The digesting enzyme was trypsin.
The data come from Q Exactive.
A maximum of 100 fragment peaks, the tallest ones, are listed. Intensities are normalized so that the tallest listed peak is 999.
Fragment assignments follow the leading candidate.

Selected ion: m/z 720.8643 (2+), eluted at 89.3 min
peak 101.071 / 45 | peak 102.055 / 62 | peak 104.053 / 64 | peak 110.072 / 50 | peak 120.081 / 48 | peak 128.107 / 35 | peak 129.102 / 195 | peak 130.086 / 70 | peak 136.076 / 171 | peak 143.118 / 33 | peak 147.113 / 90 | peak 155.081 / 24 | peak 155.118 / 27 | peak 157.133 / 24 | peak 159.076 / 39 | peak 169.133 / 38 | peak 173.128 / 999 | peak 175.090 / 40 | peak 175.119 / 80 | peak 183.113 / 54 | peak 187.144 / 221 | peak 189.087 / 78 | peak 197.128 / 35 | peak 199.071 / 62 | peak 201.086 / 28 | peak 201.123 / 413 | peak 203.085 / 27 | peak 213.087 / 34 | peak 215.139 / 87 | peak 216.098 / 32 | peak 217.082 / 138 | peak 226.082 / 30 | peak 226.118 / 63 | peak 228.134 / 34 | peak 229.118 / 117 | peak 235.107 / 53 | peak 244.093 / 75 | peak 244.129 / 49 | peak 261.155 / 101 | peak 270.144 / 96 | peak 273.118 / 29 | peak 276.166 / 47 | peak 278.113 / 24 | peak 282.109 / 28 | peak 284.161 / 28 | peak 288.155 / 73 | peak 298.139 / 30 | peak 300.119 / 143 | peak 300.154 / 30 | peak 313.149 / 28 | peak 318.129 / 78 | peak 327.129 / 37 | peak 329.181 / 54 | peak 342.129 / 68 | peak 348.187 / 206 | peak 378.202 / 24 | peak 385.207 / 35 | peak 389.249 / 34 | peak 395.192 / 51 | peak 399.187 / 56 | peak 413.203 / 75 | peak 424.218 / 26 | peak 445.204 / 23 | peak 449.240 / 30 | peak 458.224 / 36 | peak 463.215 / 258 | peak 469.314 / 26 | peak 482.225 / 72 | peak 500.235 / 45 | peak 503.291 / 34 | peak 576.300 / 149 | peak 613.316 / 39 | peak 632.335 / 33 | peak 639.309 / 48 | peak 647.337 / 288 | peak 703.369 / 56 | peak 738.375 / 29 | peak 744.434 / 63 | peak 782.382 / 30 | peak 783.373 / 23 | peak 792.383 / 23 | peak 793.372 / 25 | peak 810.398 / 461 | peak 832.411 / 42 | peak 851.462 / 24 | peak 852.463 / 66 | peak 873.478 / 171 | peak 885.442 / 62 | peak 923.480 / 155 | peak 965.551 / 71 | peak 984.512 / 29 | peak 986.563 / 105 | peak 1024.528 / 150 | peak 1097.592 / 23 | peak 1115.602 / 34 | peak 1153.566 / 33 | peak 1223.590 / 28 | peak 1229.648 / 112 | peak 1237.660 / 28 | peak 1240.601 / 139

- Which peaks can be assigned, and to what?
  a2+ at 173.128 | y7+ at 810.398 | b2+ at 201.123 | y6+ at 647.337 | y4+ at 463.215 | int TL-CO at 187.144 | y3+ at 348.187 | y1-H2O+ at 129.102 | imm. Y at 136.076 | y8+ at 923.480 | y9+ at 1024.528 | y5+ at 576.300 | int SET-H2O at 300.119 | y11+ at 1240.601 | int SE at 217.082 | int LD at 229.118 | y2+ at 261.155 | b3-H2O+ at 270.144 | y1+ at 147.113 | int TL at 215.139 | int SET at 318.129 | int SE-CO at 189.087 | b3+ at 288.155 | y1-NH3+ at 130.086 | int SE-H2O at 199.071 | imm. E at 102.055 | b4-H2O+ at 399.187 | b2-H2O+ at 183.113 | int YA at 235.107 | y2-NH3+ at 244.129 | b5-H2O+ at 500.235 | b6-H2O+ at 613.316 | int TL-H2O at 197.128 | y10+ at 1153.566 | int TLYA at 449.240 | int ALD at 300.154 | y7-NH3+ at 793.372 | int TLY at 378.202 | y7-H2O+ at 792.383 | y4-H2O+ at 445.204

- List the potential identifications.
  SLSETLYALDSNK (confidence 99%)